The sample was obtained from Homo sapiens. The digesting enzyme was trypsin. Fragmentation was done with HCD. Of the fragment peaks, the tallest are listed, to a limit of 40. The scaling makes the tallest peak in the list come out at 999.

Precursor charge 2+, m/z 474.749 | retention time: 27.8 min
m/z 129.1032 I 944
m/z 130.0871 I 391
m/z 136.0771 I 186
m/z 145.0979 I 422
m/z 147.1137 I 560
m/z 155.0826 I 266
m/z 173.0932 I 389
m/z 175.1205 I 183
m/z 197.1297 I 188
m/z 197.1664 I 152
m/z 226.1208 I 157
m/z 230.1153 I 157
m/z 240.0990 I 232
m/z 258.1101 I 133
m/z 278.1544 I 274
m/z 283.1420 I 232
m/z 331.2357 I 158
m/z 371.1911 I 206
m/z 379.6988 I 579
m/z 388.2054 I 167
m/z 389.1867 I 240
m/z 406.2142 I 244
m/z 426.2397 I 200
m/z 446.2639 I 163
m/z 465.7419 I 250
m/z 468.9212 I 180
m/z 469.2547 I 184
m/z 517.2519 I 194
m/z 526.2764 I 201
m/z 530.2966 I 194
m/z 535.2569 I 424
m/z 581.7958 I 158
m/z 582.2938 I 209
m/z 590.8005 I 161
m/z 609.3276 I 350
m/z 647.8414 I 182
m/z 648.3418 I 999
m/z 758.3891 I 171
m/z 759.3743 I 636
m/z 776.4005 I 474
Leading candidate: ATQLEQMK, probability 0.99
Molecular formula: C39H69N11O14S; Calculated mass: 947.4746 Da; Share of listed intensity explained: 71%; Bond coverage: 6 of 7; Source protein: Structural maintenance of chromosomes protein 6 (SMC6, Q96SB8); Protein positions: 213-220; Neutral mass: 947.483 Da; Stretches of unproven order: A1-T2
Explained peaks: 147.11 = y(1), 278.15 = y(2), 406.21 = y(3), 535.26 = y(4), 648.34 = y(5), 776.40 = y(6), 173.09 = b(2), 129.10 = y(1)-H2O, 130.09 = y(1)-NH3, 388.21 = y(3)-H2O, 389.19 = y(3)-NH3, 517.25 = y(4)-H2O, 758.39 = y(6)-H2O, 759.37 = y(6)-NH3, 379.70 = y(6)-H2O++, 155.08 = b(2)-H2O, 283.14 = b(3)-H2O, 145.10 = a(2), 465.74 = precursor-H2O++, 230.12 = int. TQ, 240.10 = int. EQ-H2O, 258.11 = int. EQ